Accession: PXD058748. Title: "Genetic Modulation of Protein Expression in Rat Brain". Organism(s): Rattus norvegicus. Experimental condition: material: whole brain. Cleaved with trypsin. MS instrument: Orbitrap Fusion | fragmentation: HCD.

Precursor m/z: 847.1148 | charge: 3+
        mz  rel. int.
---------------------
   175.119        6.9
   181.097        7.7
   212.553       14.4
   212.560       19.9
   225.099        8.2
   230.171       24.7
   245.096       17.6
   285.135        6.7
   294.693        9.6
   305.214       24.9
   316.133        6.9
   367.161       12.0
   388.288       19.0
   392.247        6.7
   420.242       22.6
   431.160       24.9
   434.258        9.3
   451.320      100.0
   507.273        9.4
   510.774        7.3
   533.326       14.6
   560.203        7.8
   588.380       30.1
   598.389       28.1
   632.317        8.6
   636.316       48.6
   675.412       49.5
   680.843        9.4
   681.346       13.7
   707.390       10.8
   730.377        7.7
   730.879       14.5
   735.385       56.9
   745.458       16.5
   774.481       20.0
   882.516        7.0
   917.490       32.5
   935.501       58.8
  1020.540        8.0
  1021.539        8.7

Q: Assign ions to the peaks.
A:
- 451.320: y1 +K[+304.2071]
- 588.380: y2 +H
- 294.693: y2++
- 675.412: y3 +S
- 774.481: y4 +V
- 420.242: b1 +[+304.2071]-D
- 507.273: b2 +S
- 636.316: b3 +E
- 735.385: b4 +V
- 935.501: b6 +LS
- 917.490: b6-H2O
- 392.247: a1
- 707.390: a4
- 225.099: internal-SH
- 245.096: internal-PM[+15.9949]
- 316.133: internal-PM[+15.9949]A
- 431.160: internal-PM[+15.9949]AD
- 560.203: internal-PM[+15.9949]ADE
- 305.214: tag ion

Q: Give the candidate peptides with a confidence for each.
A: [+304.2071]-DSEVLSPM[+15.9949]ADESLAVSHK[+304.2071] (near certain)

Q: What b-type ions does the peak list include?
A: b1, b2, b3, b4 and b6.

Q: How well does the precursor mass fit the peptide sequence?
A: Theoretical m/z 847.1117; mass error +3.7 ppm.